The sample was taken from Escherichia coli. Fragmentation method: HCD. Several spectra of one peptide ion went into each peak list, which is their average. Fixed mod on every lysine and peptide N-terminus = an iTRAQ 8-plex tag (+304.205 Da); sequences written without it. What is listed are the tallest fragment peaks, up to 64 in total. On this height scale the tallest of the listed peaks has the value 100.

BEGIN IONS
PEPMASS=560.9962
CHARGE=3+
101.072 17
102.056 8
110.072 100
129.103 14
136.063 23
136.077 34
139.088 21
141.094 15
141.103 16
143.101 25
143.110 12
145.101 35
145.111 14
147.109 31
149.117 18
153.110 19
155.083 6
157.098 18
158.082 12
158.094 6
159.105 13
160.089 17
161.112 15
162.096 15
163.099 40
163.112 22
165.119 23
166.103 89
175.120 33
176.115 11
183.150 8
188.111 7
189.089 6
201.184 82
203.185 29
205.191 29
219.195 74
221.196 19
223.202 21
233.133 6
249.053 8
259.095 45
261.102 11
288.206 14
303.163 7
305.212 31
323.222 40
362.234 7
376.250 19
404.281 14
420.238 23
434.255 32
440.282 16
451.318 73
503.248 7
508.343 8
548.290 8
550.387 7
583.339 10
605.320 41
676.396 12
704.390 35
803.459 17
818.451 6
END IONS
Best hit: DQGVVVN[+0.9840]NVK, probability 0.60; else DQGVVVNN[+0.9840]VK, probability 0.30
These differ only in where the modification sits.
Species: Escherichia coli
Annotation (top candidate):
ion	m/z
immonium Q	101.072
cleaved tag	305.212
b1	420.238
y1	451.318
y2	550.387
b3	605.320
a4	676.396
b4	704.390
b5	803.459